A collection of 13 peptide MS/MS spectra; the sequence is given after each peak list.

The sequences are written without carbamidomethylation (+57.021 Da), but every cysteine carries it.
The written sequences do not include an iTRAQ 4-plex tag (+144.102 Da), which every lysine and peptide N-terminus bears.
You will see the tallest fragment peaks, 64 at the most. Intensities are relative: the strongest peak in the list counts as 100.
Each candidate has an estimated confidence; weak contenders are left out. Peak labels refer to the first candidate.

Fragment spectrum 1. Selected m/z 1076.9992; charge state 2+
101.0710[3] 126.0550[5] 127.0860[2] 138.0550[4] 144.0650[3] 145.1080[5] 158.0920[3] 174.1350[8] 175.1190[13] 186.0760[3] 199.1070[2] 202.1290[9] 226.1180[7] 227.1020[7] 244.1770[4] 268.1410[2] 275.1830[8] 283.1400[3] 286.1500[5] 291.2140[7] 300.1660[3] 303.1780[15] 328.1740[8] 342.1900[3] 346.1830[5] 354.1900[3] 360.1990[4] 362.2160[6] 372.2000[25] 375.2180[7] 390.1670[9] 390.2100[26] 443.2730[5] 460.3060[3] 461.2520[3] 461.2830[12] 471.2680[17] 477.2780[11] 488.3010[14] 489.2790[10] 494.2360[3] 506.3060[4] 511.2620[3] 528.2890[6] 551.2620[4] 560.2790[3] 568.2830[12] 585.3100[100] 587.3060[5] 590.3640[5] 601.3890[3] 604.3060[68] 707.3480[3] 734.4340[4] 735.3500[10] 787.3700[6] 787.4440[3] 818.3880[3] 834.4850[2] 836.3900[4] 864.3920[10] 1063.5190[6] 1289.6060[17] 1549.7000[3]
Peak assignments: 175.1190 is y1 +R, 528.2890 is y4 +PQQ, 585.3100 is y5 +G, 787.3700 is y7 +SD, 1063.5190 is y9 +YI, 1289.6060 is y11 +PE, 1549.7000 is y13 +ME, 202.1290 is b1 +G, 303.1780 is b2 +T, 390.2100 is b3 +S, 489.2790 is b4 +V, 604.3060 is b5 +D, 735.3500 is b6 +M, 864.3920 is b7 +E, 158.0920 is y1-NH3, 286.1500 is y2-NH3, 511.2620 is y4-NH3, 568.2830 is y5-NH3, 372.2000 is b3-H2O, 471.2680 is b4-H2O, 174.1350 is a1, 275.1830 is a2, 362.2160 is a3, 461.2830 is a4, 707.3480 is a6, 836.3900 is a7, 199.1070 is internal EP-CO, 226.1180 is internal PQ, 227.1020 is internal EP, 283.1400 is internal GPQ, 390.1670 is internal PEY, 101.0710 is Q immonium, 145.1080 is whole tag
Suggested sequence: GTSVDMEPEYISDGPQQR, probability 99%
Modifications: only the fixed ones
Elemental formula: C87[13C]3H141N24[15N]O34S
Share of listed intensity explained: 76%
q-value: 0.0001
Taxon: Mus musculus
Termini: one end was not made by the enzyme
Residues whose order the peaks leave open: P8-E9, Y10-I11, S12-D13, P15-Q17

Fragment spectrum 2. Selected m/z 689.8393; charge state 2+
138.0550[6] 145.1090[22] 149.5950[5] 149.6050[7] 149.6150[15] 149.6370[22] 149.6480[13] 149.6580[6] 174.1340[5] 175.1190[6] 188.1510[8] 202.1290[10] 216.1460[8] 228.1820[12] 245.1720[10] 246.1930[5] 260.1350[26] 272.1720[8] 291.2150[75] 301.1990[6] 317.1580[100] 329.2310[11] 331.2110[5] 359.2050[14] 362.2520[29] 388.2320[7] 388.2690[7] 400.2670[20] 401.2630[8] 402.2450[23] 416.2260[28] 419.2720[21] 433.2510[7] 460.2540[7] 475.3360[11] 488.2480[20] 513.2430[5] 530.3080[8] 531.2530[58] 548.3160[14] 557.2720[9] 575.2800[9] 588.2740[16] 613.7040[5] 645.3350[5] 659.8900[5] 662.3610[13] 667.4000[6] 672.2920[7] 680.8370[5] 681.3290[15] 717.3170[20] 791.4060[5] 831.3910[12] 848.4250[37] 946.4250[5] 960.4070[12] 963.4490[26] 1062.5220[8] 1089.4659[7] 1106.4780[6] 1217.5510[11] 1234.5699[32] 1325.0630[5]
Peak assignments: 291.2150 is y1 +K, 419.2720 is y2 +Q, 548.3160 is y3 +E, 662.3610 is y4 +N, 791.4060 is y5 +E, 848.4250 is y6 +G, 963.4490 is y7 +N(+0.98), 1062.5220 is y8 +V, 202.1290 is b1 +G, 317.1580 is b2 +D, 416.2260 is b3 +V, 531.2530 is b4 +N(+0.98), 588.2740 is b5 +G, 717.3170 is b6 +E, 960.4070 is b8 +NE, 401.2630 is y2-H2O, 402.2450 is y2-NH3, 530.3080 is y3-H2O, 645.3350 is y4-NH3, 831.3910 is y6-NH3, 946.4250 is y7-NH3, 513.2430 is b4-H2O, 174.1340 is a1, 388.2320 is a3, 680.8370 is parent-H2O 2+, 681.3290 is parent-NH3 2+, 145.1090 is whole tag
Suggested sequence: GDVN(+0.98)GENEQK, probability 99%
Modifications: deamidation on N4
Elemental formula: C50[13C]6H91N15[15N]2O23
Share of listed intensity explained: 59%
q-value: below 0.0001
Taxon: Mus musculus
Residues whose order the peaks leave open: none

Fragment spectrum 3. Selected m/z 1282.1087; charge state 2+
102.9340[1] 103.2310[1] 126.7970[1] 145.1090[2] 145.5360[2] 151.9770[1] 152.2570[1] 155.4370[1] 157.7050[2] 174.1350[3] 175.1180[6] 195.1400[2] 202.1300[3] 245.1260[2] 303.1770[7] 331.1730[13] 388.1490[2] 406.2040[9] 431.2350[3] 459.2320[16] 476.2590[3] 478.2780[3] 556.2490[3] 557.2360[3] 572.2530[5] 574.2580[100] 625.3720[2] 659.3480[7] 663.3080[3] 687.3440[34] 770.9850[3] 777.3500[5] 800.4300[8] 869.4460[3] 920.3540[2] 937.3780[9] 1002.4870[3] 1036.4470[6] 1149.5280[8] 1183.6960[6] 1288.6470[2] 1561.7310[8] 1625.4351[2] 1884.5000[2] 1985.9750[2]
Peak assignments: 175.1180 is y1 +R, 406.2040 is y4 +GSS, 663.3080 is y6 +QE, 777.3500 is y7 +N, 937.3780 is y8 +C, 1036.4470 is y9 +V, 1149.5280 is y10 +L, 1561.7310 is y14, 202.1300 is b1 +G, 331.1730 is b2 +E, 459.2320 is b3 +Q, 574.2580 is b4 +D, 687.3440 is b5 +L, 800.4300 is b6 +I, 1002.4870 is b8 +SN(+0.98), 245.1260 is y2-NH3, 920.3540 is y8-NH3, 556.2490 is b4-H2O, 557.2360 is b4-NH3, 869.4460 is b7-H2O, 174.1350 is a1, 303.1770 is a2, 431.2350 is a3, 659.3480 is a5, 388.1490 is internal SN(+0.98)GQ, 145.1090 is whole tag
Suggested sequence: GEQDLISN(+0.98)GQQVLVCNQEGSSR, probability 90%
Modifications: deamidation on N8
Elemental formula: C100[13C]3H171N32[15N]O41S
Share of listed intensity explained: 86%
Taxon: Mus musculus
Residues whose order the peaks leave open: S7-N8, G9-V12, Q17-E18, G19-S21

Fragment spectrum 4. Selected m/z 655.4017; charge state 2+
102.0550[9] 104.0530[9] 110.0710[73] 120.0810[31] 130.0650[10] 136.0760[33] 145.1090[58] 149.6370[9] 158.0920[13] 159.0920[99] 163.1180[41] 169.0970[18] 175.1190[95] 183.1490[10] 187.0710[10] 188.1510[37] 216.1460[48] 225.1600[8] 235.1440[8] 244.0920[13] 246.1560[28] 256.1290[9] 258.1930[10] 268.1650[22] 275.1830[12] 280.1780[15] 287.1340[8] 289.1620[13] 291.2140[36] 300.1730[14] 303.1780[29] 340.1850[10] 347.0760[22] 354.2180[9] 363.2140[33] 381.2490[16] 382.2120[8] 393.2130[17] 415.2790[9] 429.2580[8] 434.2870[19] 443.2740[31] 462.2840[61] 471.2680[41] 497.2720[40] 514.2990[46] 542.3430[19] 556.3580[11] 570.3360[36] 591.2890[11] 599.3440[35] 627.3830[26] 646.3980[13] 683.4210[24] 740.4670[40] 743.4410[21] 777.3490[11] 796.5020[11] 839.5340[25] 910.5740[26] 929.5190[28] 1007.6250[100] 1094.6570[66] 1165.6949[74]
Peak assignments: 175.1190 is y1 +R, 514.2990 is y4 +PLE, 627.3830 is y5 +L, 740.4670 is y6 +L, 839.5340 is y7 +V, 910.5740 is y8 +A, 1007.6250 is y9 +P, 1094.6570 is y10 +S, 216.1460 is b1 +A, 303.1780 is b2 +S, 471.2680 is b4 +PA, 570.3360 is b5 +V, 683.4210 is b6 +L, 796.5020 is b7 +L, 158.0920 is y1-NH3, 287.1340 is y2-NH3, 497.2720 is y4-NH3, 188.1510 is a1, 275.1830 is a2, 443.2740 is a4, 542.3430 is a5, 646.3980 is parent-H2O 2+, 169.0970 is internal PA, 256.1290 is internal SPA, 268.1650 is internal PAV, 340.1850 is internal PLE, 381.2490 is internal PAVL, 102.0550 is E immonium, 145.1090 is whole tag
Suggested sequence: ASPAVLLPLER, probability 99%
Modifications: only the fixed ones
Elemental formula: C57[13C]3H104N15[15N]O16
Share of listed intensity explained: 52%
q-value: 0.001
Taxon: Mus musculus
Termini: one end was not made by the enzyme
Residues whose order the peaks leave open: P8-E10

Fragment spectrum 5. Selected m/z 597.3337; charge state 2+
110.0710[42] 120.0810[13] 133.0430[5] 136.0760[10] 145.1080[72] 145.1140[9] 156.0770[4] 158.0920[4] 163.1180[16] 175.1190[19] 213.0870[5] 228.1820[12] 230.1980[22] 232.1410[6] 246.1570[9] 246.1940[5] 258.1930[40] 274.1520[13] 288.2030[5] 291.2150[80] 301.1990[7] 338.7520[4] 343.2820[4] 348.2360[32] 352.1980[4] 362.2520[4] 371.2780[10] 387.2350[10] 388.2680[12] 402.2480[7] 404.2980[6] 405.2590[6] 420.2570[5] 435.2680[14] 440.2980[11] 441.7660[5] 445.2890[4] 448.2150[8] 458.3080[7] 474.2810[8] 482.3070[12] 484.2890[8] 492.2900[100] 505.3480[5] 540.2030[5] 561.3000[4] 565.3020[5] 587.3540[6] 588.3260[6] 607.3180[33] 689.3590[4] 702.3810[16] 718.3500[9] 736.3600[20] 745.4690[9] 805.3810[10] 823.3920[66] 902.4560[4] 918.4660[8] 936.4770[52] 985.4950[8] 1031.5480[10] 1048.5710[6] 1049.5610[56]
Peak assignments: 291.2150 is y1 +K, 348.2360 is y2 +G, 435.2680 is y3 +S, 492.2900 is y4 +G, 607.3180 is y5 +D, 736.3600 is y6 +E, 823.3920 is y7 +S, 936.4770 is y8 +L, 258.1930 is b1 +L, 371.2780 is b2 +L, 458.3080 is b3 +S, 587.3540 is b4 +E, 702.3810 is b5 +D, 474.2810 is y4-H2O, 718.3500 is y6-H2O, 805.3810 is y7-H2O, 918.4660 is y8-H2O, 440.2980 is b3-H2O, 230.1980 is a1, 343.2820 is a2, 588.3260 is parent-H2O 2+, 145.1080 is whole tag
Suggested sequence: LLSEDGSGK, probability 99%
Modifications: only the fixed ones
Elemental formula: C45[13C]6H88N12[15N]2O18
Share of listed intensity explained: 61%
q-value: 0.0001
Taxon: Mus musculus
Termini: one end was not made by the enzyme
Residues whose order the peaks leave open: none

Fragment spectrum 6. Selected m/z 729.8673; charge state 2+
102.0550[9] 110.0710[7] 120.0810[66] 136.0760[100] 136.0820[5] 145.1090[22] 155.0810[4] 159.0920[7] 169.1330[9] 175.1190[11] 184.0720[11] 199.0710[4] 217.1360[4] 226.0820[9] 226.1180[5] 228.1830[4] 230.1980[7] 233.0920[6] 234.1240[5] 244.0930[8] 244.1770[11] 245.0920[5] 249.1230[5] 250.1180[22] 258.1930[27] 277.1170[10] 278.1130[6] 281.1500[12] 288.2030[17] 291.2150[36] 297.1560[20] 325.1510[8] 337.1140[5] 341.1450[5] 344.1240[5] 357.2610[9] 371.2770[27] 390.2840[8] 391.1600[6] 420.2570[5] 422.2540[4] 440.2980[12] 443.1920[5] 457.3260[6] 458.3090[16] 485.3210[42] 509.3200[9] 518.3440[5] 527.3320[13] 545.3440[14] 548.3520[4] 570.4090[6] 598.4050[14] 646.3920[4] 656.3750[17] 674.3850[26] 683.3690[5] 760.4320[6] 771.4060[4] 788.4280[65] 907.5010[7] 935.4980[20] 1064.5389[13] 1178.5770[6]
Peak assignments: 281.1500 is y2 +YV, 258.1930 is b1 +L, 371.2770 is b2 +I, 458.3090 is b3 +S, 545.3440 is b4 +S, 674.3850 is b5 +E, 788.4280 is b6 +N, 935.4980 is b7 +F, 1064.5389 is b8 +E, 1178.5770 is b9 +N, 440.2980 is b3-H2O, 527.3320 is b4-H2O, 656.3750 is b5-H2O, 771.4060 is b6-NH3, 230.1980 is a1, 646.3920 is a5, 760.4320 is a6, 907.5010 is a7, 226.0820 is internal EN-H2O, 244.0930 is internal EN, 249.1230 is internal FE-CO, 250.1180 is internal NY-CO, 277.1170 is internal FE, 278.1130 is internal NY, 391.1600 is internal ENF, 102.0550 is E immonium, 120.0810 is F immonium, 136.0760 is Y immonium, 145.1090 is whole tag
Suggested sequence: LISSENFENYV, probability 99%
Modifications: only the fixed ones
Elemental formula: C63[13C]3H99N14[15N]O22
Share of listed intensity explained: 64%
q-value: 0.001
Termini: one end was not made by the enzyme
Residues whose order the peaks leave open: Y10-V11

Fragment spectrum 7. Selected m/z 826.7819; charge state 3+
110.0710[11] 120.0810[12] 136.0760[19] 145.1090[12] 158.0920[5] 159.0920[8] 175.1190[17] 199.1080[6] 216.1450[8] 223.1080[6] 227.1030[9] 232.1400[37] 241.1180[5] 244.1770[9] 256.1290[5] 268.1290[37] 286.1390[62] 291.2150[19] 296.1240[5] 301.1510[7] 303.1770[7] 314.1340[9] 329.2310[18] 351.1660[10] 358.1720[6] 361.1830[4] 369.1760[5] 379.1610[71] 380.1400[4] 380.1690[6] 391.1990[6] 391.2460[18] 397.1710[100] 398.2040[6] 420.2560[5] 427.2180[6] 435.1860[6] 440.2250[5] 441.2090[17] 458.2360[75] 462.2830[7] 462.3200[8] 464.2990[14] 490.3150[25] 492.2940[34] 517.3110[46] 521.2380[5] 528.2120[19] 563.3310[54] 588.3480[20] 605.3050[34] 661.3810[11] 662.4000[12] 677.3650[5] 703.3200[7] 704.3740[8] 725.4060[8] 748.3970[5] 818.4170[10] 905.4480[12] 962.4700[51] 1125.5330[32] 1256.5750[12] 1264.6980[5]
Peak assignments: 291.2150 is y1 +K, 420.2560 is y2 +E, 517.3110 is y3 +P, 588.3480 is y4 +A, 725.4060 is y5 +H, 1264.6980 is y10, 244.1770 is b1 +V, 391.2460 is b2 +F, 490.3150 is b3 +V, 462.3200 is a3, 110.0710 is H immonium, 120.0810 is F immonium, 136.0760 is Y immonium, 145.1090 is whole tag
Suggested sequence: VFVPTGYSAFPSEILHAPEK isolated at M+1, probability 90%
Modifications: only the fixed ones
Elemental formula: C112[13C]6H177N25[15N]2O31
Share of listed intensity explained: 19%
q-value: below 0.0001
Taxon: Mus musculus
Residues whose order the peaks leave open: P4-F10, P11-L15

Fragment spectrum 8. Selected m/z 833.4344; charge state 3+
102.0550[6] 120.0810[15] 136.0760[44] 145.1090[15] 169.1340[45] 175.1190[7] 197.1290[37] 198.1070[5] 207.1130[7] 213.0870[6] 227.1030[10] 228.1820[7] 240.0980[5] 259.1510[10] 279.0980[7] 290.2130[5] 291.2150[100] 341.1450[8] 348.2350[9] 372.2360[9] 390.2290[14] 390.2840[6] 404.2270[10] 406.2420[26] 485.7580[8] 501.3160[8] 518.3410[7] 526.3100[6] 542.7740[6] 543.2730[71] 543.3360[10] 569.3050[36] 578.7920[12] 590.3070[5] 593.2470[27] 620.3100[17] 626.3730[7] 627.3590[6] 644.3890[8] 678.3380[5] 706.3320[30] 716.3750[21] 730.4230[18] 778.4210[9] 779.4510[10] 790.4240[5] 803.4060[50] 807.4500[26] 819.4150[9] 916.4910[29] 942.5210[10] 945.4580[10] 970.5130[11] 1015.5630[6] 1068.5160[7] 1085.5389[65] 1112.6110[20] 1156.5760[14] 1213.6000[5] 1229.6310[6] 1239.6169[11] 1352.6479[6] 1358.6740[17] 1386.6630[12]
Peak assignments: 291.2150 is y1 +K, 406.2420 is y2 +D, 569.3050 is y3 +Y, 716.3750 is y4 +F, 803.4060 is y5 +S, 916.4910 is y6 +I, 1015.5630 is y7 +V, 1112.6110 is y8 +P, 543.3360 is b3 +RLE, 644.3890 is b4 +T, 807.4500 is b5 +Y, 404.2270 is b5 2+, 970.5130 is b6 +Y, 485.7580 is b6 2+, 1085.5389 is b7 +N(+0.98), 543.2730 is b7 2+, 1156.5760 is b8 +A, 578.7920 is b8 2+, 1386.6630 is b10 +TE, 526.3100 is b3-NH3, 626.3730 is b4-H2O, 627.3590 is b4-NH3, 790.4240 is b5-NH3, 1068.5160 is b7-NH3, 1239.6169 is b9-H2O, 620.3100 is b9-H2O 2+, 779.4510 is a5, 942.5210 is a6, 1358.6740 is a10, 169.1340 is internal PV-CO, 197.1290 is internal PV, 227.1030 is internal EP, 279.0980 is internal YN(+0.98), 102.0550 is E immonium, 120.0810 is F immonium, 136.0760 is Y immonium, 145.1090 is whole tag
Suggested sequence: RLETYYN(+0.98)ATEPVISFYDK, probability 90%
Modifications: deamidation on N7
Elemental formula: C110[13C]6H172N24[15N]2O35
Share of listed intensity explained: 76%
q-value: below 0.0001
Taxon: Mus musculus
Residues whose order the peaks leave open: R1-E3, T9-E10

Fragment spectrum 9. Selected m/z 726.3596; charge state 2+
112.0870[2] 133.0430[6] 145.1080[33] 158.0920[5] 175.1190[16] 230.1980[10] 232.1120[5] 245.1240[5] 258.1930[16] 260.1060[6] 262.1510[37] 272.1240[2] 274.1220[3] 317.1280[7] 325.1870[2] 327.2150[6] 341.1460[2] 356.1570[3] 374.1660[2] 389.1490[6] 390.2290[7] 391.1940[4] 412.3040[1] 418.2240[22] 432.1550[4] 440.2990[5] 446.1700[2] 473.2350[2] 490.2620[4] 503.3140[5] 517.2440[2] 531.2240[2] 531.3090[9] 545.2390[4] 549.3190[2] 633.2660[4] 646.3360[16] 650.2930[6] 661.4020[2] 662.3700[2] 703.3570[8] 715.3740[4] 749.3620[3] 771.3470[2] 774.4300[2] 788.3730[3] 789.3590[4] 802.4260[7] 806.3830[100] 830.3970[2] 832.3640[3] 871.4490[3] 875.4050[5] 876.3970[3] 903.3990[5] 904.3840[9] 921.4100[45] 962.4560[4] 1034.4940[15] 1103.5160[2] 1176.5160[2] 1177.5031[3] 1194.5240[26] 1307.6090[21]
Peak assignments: 175.1190 is y1 +R, 262.1510 is y2 +S, 391.1940 is y3 +E, 490.2620 is y4 +V, 650.2930 is y5 +C, 749.3620 is y6 +V, 806.3830 is y7 +G, 921.4100 is y8 +N(+0.98), 1034.4940 is y9 +L, 1194.5240 is y10 +C, 258.1930 is b1 +I, 418.2240 is b2 +C, 531.3090 is b3 +L, 646.3360 is b4 +N(+0.98), 703.3570 is b5 +G, 802.4260 is b6 +V, 962.4560 is b7 +C, 158.0920 is y1-NH3, 245.1240 is y2-NH3, 374.1660 is y3-NH3, 473.2350 is y4-NH3, 633.2660 is y5-NH3, 788.3730 is y7-H2O, 789.3590 is y7-NH3, 903.3990 is y8-H2O, 904.3840 is y8-NH3, 1176.5160 is y10-H2O, 1177.5031 is y10-NH3, 230.1980 is a1, 390.2290 is a2, 503.3140 is a3, 774.4300 is a6, 232.1120 is internal VC-CO, 260.1060 is internal VC, 272.1240 is internal N(+0.98)GV, 274.1220 is internal CL, 317.1280 is internal GVC, 389.1490 is internal CLN(+0.98), 432.1550 is internal N(+0.98)GVC, 446.1700 is internal CLN(+0.98)G, 112.0870 is R-NH3 immonium, 133.0430 is C(cam) immonium, 145.1080 is whole tag
Suggested sequence: ICLN(+0.98)GVCVESR, probability 99%
Modifications: deamidation on N4
Elemental formula: C56[13C]3H102N17[15N]O20S2
Share of listed intensity explained: 86%
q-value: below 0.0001
Taxon: Mus musculus
Residues whose order the peaks leave open: none

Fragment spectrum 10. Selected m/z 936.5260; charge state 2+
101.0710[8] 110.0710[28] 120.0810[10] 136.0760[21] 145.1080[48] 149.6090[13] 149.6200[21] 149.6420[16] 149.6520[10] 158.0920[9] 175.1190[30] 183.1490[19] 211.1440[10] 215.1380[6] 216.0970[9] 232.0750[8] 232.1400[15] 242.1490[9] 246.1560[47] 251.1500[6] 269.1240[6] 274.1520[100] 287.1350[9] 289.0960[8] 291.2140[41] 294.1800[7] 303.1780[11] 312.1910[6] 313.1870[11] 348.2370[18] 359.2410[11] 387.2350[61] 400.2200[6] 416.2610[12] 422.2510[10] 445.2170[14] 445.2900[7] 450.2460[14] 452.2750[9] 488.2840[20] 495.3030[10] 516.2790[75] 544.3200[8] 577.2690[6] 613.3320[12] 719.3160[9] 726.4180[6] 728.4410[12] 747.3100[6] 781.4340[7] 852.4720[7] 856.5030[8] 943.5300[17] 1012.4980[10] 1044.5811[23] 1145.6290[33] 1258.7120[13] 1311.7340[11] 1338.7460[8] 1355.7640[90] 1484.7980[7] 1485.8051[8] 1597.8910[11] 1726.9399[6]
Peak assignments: 175.1190 is y1 +R, 232.1400 is y2 +G, 303.1780 is y3 +A, 416.2610 is y4 +I, 544.3200 is y5 +Q, 728.4410 is y7 +AL, 856.5030 is y8 +Q, 943.5300 is y9 +S, 1044.5811 is y10 +T, 1145.6290 is y11 +T, 1258.7120 is y12 +I, 1355.7640 is y13 +P, 1484.7980 is y14 +E, 1597.8910 is y15 +L, 274.1520 is b1 +E, 387.2350 is b2 +L, 516.2790 is b3 +E, 613.3320 is b4 +P, 726.4180 is b5 +I, 158.0920 is y1-NH3, 1338.7460 is y13-NH3, 246.1560 is a1, 359.2410 is a2, 488.2840 is a3, 183.1490 is internal PI-CO, 211.1440 is internal PI, 215.1380 is internal IT, 216.0970 is internal SQ, 242.1490 is internal LQ, 269.1240 is internal SQA-H2O, 287.1350 is internal SQA, 294.1800 is internal PIT-H2O, 312.1910 is internal PIT, 313.1870 is internal QAL, 400.2200 is internal SQAL, 101.0710 is Q immonium, 145.1080 is whole tag, 1485.8051 is y14 isotope
Suggested sequence: ELEPITTSQALQIAGR isolated at M+1, probability 99%
Modifications: only the fixed ones
Elemental formula: C78[13C]3H139N22[15N]O27
Share of listed intensity explained: 71%
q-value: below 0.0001
Taxon: Mus musculus
Residues whose order the peaks leave open: A10-L11

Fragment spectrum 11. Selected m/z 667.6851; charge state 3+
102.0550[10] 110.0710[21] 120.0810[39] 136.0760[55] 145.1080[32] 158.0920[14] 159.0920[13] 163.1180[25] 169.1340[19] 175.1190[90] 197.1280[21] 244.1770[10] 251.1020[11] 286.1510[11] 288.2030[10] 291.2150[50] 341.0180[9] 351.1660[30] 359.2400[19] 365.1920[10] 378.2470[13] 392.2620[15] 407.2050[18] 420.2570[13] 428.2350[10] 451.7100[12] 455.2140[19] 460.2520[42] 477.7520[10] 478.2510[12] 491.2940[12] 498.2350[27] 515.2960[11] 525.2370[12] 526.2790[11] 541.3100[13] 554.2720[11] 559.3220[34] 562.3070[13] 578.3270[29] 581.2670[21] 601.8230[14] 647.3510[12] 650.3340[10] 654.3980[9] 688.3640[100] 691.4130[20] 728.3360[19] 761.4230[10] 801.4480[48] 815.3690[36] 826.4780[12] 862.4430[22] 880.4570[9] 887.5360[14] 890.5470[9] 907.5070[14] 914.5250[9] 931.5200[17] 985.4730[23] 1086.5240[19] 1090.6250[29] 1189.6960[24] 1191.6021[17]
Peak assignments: 175.1190 is y1 +R, 581.2670 is y4 +YQD, 728.3360 is y5 +F, 815.3690 is y6 +S, 985.4730 is y8 +GL, 1086.5240 is y9 +T, 244.1770 is b1 +V, 460.2520 is b3 +TD, 559.3220 is b4 +V, 688.3640 is b5 +E, 801.4480 is b6 +L, 914.5250 is b7 +I, 158.0920 is y1-NH3, 541.3100 is b4-H2O, 102.0550 is E immonium, 120.0810 is F immonium, 136.0760 is Y immonium, 145.1080 is whole tag
Suggested sequence: VTDVELITGLSFYQDR isolated at M+1, probability 99%
Modifications: only the fixed ones
Elemental formula: C87[13C]3H142N21[15N]O29
Share of listed intensity explained: 45%
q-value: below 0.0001
Taxon: Mus musculus
Residues whose order the peaks leave open: T2-D3, G9-L10, Y13-D15

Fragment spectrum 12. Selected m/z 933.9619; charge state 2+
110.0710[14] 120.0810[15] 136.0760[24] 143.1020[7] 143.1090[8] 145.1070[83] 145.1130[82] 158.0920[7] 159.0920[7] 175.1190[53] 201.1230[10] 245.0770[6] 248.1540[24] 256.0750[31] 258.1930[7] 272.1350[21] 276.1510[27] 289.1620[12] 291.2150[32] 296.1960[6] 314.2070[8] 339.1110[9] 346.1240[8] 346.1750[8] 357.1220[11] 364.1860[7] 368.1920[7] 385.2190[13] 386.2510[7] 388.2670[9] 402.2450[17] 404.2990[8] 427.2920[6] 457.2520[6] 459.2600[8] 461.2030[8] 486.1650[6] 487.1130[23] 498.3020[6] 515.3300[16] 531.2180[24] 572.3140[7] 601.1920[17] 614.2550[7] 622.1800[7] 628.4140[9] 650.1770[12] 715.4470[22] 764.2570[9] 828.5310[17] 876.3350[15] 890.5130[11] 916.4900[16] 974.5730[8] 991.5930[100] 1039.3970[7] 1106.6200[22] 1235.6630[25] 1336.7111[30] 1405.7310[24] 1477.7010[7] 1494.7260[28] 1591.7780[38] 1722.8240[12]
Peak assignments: 175.1190 is y1 +R, 289.1620 is y2 +N, 402.2450 is y3 +L, 515.3300 is y4 +I, 628.4140 is y5 +L, 715.4470 is y6 +S, 828.5310 is y7 +L, 991.5930 is y8 +Y, 1106.6200 is y9 +D, 1235.6630 is y10 +E, 1591.7780 is y13 +P(+15.99)CT(-18.01), 276.1510 is b1 +M, 876.3350 is b6, 1039.3970 is b7 +Y, 158.0920 is y1-NH3, 272.1350 is y2-NH3, 385.2190 is y3-NH3, 498.3020 is y4-NH3, 974.5730 is y8-NH3, 531.2180 is b3-H2O, 614.2550 is b4-H2O, 248.1540 is a1, 201.1230 is internal LS, 245.0770 is internal ED, 296.1960 is internal LSL-H2O, 314.2070 is internal LSL, 339.1110 is internal P(+15.99)CT(-18.01)-H2O, 346.1750 is internal YLS-H2O, 357.1220 is internal P(+15.99)CT(-18.01), 364.1860 is internal YLS, 427.2920 is internal LSLI, 486.1650 is internal P(+15.99)CT(-18.01)E, 601.1920 is internal P(+15.99)CT(-18.01)ED, 764.2570 is internal P(+15.99)CT(-18.01)EDY, 136.0760 is Y immonium
Suggested sequence: MP(+15.99)CT(-18.01)EDYLSLILNR, probability 90%
Modifications: oxidation on P2 and dehydration on T4
Elemental formula: C78[13C]3H131N20[15N]O25S2
Share of listed intensity explained: 54%
Taxon: Bos taurus
Residues whose order the peaks leave open: P2-T4

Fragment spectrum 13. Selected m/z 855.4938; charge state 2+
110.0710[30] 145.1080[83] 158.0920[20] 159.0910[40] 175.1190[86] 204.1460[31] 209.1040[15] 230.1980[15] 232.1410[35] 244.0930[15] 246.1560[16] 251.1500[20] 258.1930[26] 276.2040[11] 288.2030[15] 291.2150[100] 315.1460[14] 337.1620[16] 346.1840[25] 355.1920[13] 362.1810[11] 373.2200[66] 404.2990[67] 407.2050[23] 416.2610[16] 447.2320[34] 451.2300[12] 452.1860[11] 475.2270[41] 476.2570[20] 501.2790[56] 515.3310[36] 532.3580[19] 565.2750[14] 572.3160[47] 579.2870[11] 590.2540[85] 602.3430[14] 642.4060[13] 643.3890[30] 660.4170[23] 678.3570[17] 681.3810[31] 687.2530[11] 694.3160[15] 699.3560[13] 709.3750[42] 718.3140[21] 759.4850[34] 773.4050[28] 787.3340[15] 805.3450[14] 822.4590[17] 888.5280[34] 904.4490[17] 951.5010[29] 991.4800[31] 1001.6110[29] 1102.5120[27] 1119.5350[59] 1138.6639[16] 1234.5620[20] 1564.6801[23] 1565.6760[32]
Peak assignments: 291.2150 is y1 +K, 404.2990 is y2 +L, 532.3580 is y3 +Q, 660.4170 is y4 +Q, 759.4850 is y5 +V, 888.5280 is y6 +E, 1001.6110 is y7 +L, 1138.6639 is y8 +H, 258.1930 is b1 +L, 373.2200 is b2 +N(+0.98), 501.2790 is b3 +Q, 572.3160 is b4 +A, 709.3750 is b5 +H, 822.4590 is b6 +L, 951.5010 is b7 +E, 476.2570 is b7 2+, 515.3310 is y3-NH3, 642.4060 is y4-H2O, 643.3890 is y4-NH3, 230.1980 is a1, 681.3810 is a5, 337.1620 is internal QAH, 451.2300 is internal AHLE, 452.1860 is internal N(+0.98)QAH, 110.0710 is H immonium, 145.1080 is whole tag
Suggested sequence: LN(+0.98)QAHLEVQQLK, probability 99%
Modifications: deamidation on N2
Elemental formula: C70[13C]6H128N20[15N]2O22
Share of listed intensity explained: 49%
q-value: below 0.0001
Taxon: Mus musculus
Residues whose order the peaks leave open: none

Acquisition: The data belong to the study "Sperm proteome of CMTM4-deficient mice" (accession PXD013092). Sample source (organism): Mus musculus. Sample details: material: sperm; itraq mix: Cmtm4 knockout and wild type. The proteins underwent trypsin digestion. The experiment used Q Exactive as its mass spectrometer.